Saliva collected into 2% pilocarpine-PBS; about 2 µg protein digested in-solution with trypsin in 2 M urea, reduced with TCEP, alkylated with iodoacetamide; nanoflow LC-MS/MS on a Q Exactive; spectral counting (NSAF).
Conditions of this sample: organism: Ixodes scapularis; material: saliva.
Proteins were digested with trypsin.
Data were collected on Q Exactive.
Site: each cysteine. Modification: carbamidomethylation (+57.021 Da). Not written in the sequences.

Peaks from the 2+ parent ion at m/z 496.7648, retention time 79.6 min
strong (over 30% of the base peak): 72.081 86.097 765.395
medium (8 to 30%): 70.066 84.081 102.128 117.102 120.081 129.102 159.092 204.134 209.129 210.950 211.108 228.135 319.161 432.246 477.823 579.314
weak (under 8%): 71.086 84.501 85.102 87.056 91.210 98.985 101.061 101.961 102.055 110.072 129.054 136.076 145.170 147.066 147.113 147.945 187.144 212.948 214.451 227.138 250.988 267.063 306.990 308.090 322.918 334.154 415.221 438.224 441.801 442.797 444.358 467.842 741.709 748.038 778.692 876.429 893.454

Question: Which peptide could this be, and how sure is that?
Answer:
1. VQWFLDGK (99%)

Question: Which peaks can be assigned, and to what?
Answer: [(72.081, "imm(V)"), (84.081, "imm(K-NH3)"), (86.097, "imm(L/I)"), (120.081, "imm(F)"), (129.102, "y1-H2O"), (147.113, "y1"), (159.092, "imm(W)"), (204.134, "y2"), (211.108, "b2-NH3"), (228.135, "b2"), (319.161, "y3"), (334.154, "int WF"), (415.221, "y4-NH3"), (432.246, "y4"), (438.224, "y7-H2O^2"), (579.314, "y5"), (765.395, "y6"), (876.429, "y7-NH3"), (893.454, "y7")]

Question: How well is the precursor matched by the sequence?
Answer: A theoretical m/z of 496.7636 puts the error at +2.3 ppm.

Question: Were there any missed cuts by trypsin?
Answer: Count: 0.

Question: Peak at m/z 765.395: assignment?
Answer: It is y6 at m/z 765.395: the last 6 residues (WFLDGK), charge 1+.